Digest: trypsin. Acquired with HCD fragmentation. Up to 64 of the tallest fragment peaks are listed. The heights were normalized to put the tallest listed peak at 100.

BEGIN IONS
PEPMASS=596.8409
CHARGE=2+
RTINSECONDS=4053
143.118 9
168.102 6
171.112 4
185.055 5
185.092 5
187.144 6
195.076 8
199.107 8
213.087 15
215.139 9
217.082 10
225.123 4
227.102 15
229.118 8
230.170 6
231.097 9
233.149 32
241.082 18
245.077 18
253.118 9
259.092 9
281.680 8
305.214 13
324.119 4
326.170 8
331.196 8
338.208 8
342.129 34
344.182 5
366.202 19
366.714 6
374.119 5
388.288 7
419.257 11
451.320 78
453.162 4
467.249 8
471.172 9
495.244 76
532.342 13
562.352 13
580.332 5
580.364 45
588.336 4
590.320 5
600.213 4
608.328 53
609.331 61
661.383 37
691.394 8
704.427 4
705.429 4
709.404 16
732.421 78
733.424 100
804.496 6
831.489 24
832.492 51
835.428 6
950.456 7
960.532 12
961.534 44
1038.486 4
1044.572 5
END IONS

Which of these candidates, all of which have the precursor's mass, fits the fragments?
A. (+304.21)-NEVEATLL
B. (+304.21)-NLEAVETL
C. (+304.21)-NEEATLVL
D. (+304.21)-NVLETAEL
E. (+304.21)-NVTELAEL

B: (+304.21)-NLEAVETL. Matched b and y ion counts: 1 for A, 7 for B, 1 for C, 1 for D and 1 for E.

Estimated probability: 99%
Peak identities: b(4) at 732.421; b(3) at 661.383; y(2) at 233.149; b(5) at 831.489; b(2) at 532.342; whole tag at 305.214; b(6) at 960.532; b(1) at 419.257; y(2)-H2O at 215.139; y(3)-H2O at 344.182; a(4) at 704.427